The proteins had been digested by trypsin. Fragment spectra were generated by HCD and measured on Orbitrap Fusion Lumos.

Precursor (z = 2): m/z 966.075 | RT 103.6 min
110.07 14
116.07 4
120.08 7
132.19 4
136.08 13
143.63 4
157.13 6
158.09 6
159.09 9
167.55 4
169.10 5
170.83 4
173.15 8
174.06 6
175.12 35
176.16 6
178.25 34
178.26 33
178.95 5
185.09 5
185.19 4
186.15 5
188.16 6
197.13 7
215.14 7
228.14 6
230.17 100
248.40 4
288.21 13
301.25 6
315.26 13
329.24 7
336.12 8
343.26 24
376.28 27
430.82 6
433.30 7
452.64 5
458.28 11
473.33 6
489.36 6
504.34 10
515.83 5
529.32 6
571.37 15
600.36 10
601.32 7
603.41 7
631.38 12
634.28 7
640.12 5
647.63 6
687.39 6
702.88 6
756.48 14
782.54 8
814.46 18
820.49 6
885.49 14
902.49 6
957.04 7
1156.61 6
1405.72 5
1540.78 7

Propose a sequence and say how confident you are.
- [+229.1629]-VEAAVDAVTPLM[+15.9949]IK[+229.1629]: very strong, 99%

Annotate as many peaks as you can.
* 230.17 = cleaved tag
* 301.25 = a1
* 329.24 = b1
* 376.28 = y1
* 458.28 = b2
* 489.36 = y2
* 529.32 = b3
* 600.36 = b4
* 782.54 = y5-CH4SO
* 814.46 = b6
* 885.49 = b7

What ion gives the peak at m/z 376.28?
The ion y1 gives the peak at m/z 376.28; it corresponds to the last residue (K), charge 1+.